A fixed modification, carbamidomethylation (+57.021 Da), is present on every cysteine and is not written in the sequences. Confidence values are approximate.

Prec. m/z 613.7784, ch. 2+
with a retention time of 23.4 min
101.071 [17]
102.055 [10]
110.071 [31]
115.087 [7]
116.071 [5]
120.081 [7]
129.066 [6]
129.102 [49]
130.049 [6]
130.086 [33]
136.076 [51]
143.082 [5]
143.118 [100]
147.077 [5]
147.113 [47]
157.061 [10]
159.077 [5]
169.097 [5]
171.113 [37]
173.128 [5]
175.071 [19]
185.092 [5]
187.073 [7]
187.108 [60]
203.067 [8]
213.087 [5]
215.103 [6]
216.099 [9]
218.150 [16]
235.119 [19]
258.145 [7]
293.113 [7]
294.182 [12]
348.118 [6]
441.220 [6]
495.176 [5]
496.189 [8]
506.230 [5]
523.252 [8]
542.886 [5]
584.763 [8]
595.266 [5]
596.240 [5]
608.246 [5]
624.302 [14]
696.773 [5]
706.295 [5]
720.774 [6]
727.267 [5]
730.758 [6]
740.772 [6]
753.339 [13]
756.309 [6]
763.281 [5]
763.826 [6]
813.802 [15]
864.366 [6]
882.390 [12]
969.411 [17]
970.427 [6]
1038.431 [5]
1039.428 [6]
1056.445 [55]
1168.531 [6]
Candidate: AVSSEETNDFK 0.99
Mods: none | Formula: C51H79N13O22 | Calculated mass: 1225.5463 Da | Mass error: -3.3 ppm | Intensity explained: 62% | Cleavages seen: 8 of 10 | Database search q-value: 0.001 | Termini: one end was not made by the enzyme
Fragment matches: 147.113 is y1; 294.182 is y2; 523.252 is y4; 624.302 is y5; 753.339 is y6; 882.390 is y7; 969.411 is y8; 1056.445 is y9; 171.113 is b2; 258.145 is b3; 129.102 is y1-H2O; 130.086 is y1-NH3; 506.230 is y4-NH3; 864.366 is y7-H2O; 1038.431 is y9-H2O; 1039.428 is y9-NH3; 143.118 is a2; 147.077 is internal SS-CO; 157.061 is internal SS-H2O; 169.097 is internal VS-H2O; 175.071 is internal SS; 187.108 is internal VS; 216.099 is internal TN; 102.055 is Imm-E; 120.081 is Imm-F

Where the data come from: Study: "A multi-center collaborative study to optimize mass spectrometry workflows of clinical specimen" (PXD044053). Species sampled: Homo sapiens. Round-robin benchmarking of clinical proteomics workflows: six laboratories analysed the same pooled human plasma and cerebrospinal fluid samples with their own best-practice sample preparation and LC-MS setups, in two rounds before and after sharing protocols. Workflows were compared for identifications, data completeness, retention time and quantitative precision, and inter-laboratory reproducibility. Digestion of the proteins employed trypsin. The fragmentation method was HCD.